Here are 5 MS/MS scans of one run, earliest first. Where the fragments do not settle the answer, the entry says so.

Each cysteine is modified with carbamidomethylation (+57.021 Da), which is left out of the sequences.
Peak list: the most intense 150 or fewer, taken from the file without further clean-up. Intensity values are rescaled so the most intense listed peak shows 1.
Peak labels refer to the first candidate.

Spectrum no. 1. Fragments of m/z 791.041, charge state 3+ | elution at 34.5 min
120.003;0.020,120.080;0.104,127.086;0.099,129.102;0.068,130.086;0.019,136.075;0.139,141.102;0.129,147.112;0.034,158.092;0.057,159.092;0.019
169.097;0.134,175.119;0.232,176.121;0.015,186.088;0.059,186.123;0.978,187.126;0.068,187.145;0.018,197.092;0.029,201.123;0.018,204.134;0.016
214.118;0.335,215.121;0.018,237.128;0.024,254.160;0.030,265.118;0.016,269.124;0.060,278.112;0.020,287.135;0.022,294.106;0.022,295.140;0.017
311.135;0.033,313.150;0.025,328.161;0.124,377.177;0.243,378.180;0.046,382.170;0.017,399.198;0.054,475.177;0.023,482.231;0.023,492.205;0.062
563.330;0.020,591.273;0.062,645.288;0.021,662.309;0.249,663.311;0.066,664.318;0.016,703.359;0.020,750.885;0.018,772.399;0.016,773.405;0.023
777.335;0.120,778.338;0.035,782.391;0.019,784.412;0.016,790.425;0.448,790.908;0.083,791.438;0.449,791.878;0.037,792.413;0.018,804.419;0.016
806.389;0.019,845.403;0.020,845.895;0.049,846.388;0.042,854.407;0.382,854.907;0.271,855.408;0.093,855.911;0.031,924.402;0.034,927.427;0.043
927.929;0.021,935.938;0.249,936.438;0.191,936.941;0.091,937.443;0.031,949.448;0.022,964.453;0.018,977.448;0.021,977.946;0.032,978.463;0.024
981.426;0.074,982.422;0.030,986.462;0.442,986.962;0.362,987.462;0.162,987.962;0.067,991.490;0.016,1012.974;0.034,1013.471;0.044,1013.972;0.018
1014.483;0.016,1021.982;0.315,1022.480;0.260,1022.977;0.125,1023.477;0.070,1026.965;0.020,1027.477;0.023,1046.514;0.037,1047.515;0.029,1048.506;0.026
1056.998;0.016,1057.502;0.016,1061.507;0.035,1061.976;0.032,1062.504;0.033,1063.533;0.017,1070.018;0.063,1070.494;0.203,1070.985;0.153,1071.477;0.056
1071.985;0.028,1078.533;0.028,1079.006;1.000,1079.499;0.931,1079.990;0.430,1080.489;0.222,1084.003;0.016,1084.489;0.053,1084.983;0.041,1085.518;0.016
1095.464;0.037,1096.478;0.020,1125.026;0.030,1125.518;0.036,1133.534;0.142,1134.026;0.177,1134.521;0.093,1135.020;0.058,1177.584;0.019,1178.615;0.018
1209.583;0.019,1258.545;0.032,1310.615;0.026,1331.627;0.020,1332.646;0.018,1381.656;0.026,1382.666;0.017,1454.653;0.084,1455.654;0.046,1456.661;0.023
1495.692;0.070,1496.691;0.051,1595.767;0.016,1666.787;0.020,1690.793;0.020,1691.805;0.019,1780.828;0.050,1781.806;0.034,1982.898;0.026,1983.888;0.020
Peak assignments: 175.119 -> y1 +R | 377.177 -> y3 +SD | 492.205 -> y4 +D | 591.273 -> y5 +V | 662.309 -> y6 +A | 777.335 -> y7 +D | 924.402 -> y8 +F | 981.426 -> y9 +G | 1095.464 -> y10 +N | 1454.653 -> y13 +PVY | 854.407 -> y15 2+ +PR | 935.938 -> y16 2+ +Y | 986.462 -> y17 2+ +T | 1021.982 -> y18 2+ +A | 1079.006 -> y19 2+ +N | 214.118 -> b2 +NV | 328.161 -> b3 +N | 399.198 -> b4 +A | 158.092 -> y1-NH3 | 475.177 -> y4-NH3 | 287.135 -> y5-H2O 2+ | 845.403 -> y15-H2O 2+ | 927.427 -> y16-NH3 2+ | 977.448 -> y17-H2O 2+ | 977.946 -> y17-NH3 2+ | 1012.974 -> y18-H2O 2+ | 1070.494 -> y19-NH3 2+ | 197.092 -> b2-NH3 | 311.135 -> b3-NH3 | 382.170 -> b4-NH3 | 482.231 -> b5-H2O | 1690.793 -> b15-H2O | 845.895 -> b15-H2O 2+ | 186.123 -> a2 | 186.088 -> int(NA) | 254.160 -> int(PR) | 265.118 -> int(TY) | 278.112 -> int(YN) | 120.080 -> F immonium | 136.075 -> Y immonium | 176.121 -> y1 M+1 | 187.126 -> a2 M+1 | 215.121 -> b2 M+1 | 378.180 -> y3 M+1 | 663.311 -> y6 M+1 | 664.318 -> y6 M+2 | 778.338 -> y7 M+1 | 854.907 -> y15 2+ M+1 | 855.408 -> y15 2+ M+2 | 855.911 -> y15 2+ M+3 | 927.929 -> y16-NH3 2+ M+1 | 936.438 -> y16 2+ M+1 | 936.941 -> y16 2+ M+2 | 937.443 -> y16 2+ M+3 | 982.422 -> y9 M+1 | 986.962 -> y17 2+ M+1 | 987.462 -> y17 2+ M+2 | 987.962 -> y17 2+ M+3 | 1013.471 -> y18-H2O 2+ M+1 | 1013.972 -> y18-H2O 2+ M+2 | 1022.480 -> y18 2+ M+1 | 1022.977 -> y18 2+ M+2 | 1023.477 -> y18 2+ M+3 | 1079.499 -> y19 2+ M+1 | 1455.654 -> y13 M+1 | 1456.661 -> y13 M+2 | 1691.805 -> b15-H2O M+1
Possible identities:
1. NVNATYPRPVYNGFDAVDSDR selected as M+1 99%

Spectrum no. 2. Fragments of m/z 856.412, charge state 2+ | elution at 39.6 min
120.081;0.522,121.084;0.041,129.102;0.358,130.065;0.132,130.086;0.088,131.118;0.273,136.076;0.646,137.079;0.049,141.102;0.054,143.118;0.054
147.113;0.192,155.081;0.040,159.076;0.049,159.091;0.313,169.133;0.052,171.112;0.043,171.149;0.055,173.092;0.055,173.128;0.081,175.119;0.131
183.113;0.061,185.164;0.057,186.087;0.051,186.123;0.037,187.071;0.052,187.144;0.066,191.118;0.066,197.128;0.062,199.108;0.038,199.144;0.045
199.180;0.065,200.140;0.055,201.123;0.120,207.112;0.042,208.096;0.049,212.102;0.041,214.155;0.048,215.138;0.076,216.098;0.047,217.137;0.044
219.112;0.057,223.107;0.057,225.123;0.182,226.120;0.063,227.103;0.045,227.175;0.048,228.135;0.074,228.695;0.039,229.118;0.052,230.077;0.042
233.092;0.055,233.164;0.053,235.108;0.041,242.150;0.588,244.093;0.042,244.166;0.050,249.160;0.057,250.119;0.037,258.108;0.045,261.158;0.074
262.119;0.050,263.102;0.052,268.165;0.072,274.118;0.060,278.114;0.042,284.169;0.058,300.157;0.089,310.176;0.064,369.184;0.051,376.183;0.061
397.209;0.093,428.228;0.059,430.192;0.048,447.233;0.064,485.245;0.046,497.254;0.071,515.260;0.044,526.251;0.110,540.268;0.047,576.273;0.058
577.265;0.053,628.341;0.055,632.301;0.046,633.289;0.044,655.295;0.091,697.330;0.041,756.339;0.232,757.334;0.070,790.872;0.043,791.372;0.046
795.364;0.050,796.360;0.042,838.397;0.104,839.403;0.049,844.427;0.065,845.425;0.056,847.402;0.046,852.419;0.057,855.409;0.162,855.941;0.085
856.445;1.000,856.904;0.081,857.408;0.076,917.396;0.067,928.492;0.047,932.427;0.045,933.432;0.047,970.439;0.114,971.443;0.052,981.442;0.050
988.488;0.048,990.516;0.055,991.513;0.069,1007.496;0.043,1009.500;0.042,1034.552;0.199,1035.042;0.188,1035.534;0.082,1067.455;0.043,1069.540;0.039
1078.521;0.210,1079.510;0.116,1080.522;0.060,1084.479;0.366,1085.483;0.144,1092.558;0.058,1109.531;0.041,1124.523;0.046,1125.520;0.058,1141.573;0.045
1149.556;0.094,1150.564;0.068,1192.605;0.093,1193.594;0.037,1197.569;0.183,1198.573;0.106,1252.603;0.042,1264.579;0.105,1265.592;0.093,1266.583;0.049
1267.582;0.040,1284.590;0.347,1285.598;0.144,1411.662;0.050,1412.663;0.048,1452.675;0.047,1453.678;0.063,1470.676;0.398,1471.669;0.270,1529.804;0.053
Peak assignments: 147.113 -> y1 +K | 284.169 -> y2 +H | 576.273 -> y4 +EY | 852.419 -> y6 +YI | 1078.521 -> y8 +PE | 1149.556 -> y9 +A | 1411.662 -> y11 +FD | 187.071 -> b2 +AD | 300.157 -> b3 +I | 447.233 -> b4 +F | 633.289 -> b6 +DA | 1264.579 -> b11 | 129.102 -> y1-H2O | 130.086 -> y1-NH3 | 697.330 -> y11-H2O 2+ | 159.076 -> a2 | 847.402 -> prec-NH3 2+ | 120.081 -> F immonium | 136.076 -> Y immonium | 121.084 -> F immonium M+1 | 137.079 -> Y immonium M+1 | 1150.564 -> y9 M+1 | 1265.592 -> b11 M+1 | 1412.663 -> y11 M+1
Possible identities:
1. ADIFDAPEYIEYHK selected as M+1 90%

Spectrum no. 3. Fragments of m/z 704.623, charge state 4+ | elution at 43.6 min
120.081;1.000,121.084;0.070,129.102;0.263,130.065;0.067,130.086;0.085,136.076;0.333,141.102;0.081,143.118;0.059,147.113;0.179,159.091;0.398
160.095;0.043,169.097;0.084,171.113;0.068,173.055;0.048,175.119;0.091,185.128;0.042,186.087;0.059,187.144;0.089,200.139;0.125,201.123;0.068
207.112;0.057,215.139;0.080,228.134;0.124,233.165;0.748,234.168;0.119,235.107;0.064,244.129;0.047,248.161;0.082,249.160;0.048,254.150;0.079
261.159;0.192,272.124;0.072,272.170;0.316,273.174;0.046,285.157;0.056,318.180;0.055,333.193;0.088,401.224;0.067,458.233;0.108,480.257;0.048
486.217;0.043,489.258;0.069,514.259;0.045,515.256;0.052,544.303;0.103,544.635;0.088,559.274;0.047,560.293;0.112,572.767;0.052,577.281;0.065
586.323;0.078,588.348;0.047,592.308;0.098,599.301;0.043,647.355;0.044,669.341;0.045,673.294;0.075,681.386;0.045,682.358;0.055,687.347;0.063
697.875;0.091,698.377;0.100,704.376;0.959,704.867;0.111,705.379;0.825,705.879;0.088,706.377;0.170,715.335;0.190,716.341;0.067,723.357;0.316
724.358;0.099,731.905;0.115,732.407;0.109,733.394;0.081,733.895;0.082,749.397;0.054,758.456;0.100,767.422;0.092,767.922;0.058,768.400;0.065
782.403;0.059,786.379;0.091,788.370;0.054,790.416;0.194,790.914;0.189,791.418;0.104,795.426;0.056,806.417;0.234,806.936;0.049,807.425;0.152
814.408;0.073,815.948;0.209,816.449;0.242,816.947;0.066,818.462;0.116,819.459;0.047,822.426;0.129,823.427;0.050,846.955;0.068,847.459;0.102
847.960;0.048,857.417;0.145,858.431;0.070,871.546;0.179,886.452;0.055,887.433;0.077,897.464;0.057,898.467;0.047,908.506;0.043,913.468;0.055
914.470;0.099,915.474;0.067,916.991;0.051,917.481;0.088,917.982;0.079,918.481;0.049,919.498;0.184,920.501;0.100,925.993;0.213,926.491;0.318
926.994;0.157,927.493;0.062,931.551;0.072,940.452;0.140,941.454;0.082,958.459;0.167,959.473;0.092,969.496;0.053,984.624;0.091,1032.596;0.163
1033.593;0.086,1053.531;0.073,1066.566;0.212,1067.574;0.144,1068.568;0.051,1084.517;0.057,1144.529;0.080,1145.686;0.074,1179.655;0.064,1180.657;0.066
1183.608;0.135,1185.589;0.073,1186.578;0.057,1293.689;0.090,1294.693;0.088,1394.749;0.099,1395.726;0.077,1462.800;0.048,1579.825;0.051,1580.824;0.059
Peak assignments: 147.113 -> y1 +K | 248.161 -> y2 +T | 577.281 -> y5 +DDV | 818.462 -> y7 +IK | 931.551 -> y8 +L | 1032.596 -> y9 +T | 1145.686 -> y10 +I | 681.386 -> y12 2+ +SE | 1462.800 -> y13 +T | 731.905 -> y13 2+ | 767.422 -> y14 2+ +A | 815.948 -> y15 2+ +P | 544.303 -> y15 3+ | 173.055 -> b2 +N(+0.98)G | 272.124 -> b3 +V | 673.294 -> b6 +YTH | 786.379 -> b7 +I | 857.417 -> b8 +A | 958.459 -> b9 +T | 1185.589 -> b11 +LN | 129.102 -> y1-H2O | 130.086 -> y1-NH3 | 559.274 -> y5-H2O | 401.224 -> y7-NH3 2+ | 806.936 -> y15-H2O 2+ | 940.452 -> b9-H2O | 1053.531 -> b10-H2O | 244.129 -> a3 | 486.217 -> int(PATSE) | 599.301 -> int(PATSEI) | 136.076 -> Y immonium | 544.635 -> y15 3+ M+1 | 732.407 -> y13 2+ M+1 | 767.922 -> y14 2+ M+1 | 816.449 -> y15 2+ M+1 | 816.947 -> y15 2+ M+2 | 819.459 -> y7 M+1 | 941.454 -> b9-H2O M+1 | 1033.593 -> y9 M+1
Possible identities:
1. N(+0.98)GVYTHIATLNPATSEITLIKDDVTK 98%

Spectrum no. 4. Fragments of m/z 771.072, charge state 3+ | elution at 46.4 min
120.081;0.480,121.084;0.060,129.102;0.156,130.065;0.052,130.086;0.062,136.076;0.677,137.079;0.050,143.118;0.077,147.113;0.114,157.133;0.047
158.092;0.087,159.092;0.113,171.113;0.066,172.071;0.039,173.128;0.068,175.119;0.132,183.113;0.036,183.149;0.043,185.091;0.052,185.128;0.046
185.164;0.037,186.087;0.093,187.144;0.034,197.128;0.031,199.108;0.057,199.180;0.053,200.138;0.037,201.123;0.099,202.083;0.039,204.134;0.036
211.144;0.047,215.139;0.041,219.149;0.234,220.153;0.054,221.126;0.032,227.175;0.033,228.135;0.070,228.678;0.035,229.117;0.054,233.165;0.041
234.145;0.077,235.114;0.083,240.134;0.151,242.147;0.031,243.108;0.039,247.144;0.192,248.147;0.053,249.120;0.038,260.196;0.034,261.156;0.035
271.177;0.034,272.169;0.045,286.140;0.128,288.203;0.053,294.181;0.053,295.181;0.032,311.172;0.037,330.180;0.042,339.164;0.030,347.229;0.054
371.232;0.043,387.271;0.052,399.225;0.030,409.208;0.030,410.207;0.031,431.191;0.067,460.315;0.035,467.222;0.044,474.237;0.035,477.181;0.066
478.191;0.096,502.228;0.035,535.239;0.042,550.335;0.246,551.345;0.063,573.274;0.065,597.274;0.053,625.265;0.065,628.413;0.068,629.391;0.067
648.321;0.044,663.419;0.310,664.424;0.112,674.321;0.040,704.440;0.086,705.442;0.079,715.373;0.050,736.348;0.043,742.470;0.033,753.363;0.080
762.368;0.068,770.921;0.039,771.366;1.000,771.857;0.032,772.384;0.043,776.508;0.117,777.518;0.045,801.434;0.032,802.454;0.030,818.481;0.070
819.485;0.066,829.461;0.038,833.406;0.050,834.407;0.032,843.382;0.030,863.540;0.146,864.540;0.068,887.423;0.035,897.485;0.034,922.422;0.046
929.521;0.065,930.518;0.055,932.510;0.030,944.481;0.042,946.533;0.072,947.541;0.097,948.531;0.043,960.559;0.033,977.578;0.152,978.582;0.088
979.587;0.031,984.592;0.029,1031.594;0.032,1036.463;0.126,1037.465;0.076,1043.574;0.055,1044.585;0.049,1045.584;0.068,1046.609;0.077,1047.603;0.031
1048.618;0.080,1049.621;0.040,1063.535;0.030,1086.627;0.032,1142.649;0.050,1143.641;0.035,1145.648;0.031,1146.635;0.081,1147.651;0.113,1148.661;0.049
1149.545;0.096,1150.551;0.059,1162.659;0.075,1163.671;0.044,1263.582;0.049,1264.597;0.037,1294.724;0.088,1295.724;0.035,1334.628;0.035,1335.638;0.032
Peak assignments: no ion series assigned
Possible identities: unassigned

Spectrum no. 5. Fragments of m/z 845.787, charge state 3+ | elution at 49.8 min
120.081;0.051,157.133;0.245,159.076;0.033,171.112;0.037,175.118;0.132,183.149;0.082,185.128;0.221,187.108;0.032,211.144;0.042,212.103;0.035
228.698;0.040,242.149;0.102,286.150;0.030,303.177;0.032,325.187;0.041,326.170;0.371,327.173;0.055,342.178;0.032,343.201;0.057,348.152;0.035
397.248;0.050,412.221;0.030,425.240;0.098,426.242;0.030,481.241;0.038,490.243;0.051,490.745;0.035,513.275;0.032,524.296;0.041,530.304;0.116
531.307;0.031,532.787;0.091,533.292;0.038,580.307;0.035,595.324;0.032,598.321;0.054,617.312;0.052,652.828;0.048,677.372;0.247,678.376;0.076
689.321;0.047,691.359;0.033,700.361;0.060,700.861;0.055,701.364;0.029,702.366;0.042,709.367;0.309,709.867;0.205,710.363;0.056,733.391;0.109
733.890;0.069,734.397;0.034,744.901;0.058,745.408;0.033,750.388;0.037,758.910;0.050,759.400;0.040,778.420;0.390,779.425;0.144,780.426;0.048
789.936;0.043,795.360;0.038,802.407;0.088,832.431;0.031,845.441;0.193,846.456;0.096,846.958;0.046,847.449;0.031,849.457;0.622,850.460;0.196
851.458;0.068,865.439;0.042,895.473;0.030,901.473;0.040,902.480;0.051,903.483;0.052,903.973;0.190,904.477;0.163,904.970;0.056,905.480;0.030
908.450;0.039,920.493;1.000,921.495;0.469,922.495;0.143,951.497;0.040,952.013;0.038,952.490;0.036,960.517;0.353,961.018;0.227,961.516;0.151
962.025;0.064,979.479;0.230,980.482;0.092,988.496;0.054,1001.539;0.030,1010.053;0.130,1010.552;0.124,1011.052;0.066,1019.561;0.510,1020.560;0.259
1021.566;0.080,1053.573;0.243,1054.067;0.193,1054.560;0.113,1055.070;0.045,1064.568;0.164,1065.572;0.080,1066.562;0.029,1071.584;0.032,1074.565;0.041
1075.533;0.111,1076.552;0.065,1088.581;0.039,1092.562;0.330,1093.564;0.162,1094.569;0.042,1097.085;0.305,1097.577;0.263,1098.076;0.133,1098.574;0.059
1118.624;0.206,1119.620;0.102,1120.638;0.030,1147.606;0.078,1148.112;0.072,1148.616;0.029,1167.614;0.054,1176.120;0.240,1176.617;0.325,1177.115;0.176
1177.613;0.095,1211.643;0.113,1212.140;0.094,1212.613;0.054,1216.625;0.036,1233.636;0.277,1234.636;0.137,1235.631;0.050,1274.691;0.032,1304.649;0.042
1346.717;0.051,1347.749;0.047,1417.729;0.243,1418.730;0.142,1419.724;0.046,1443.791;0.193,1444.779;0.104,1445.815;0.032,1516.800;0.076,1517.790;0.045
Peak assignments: no ion series assigned
Possible identities: no peptide assigned

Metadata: The digesting enzyme was trypsin. Instrument used: Q Exactive HF. Fragmentation used: HCD.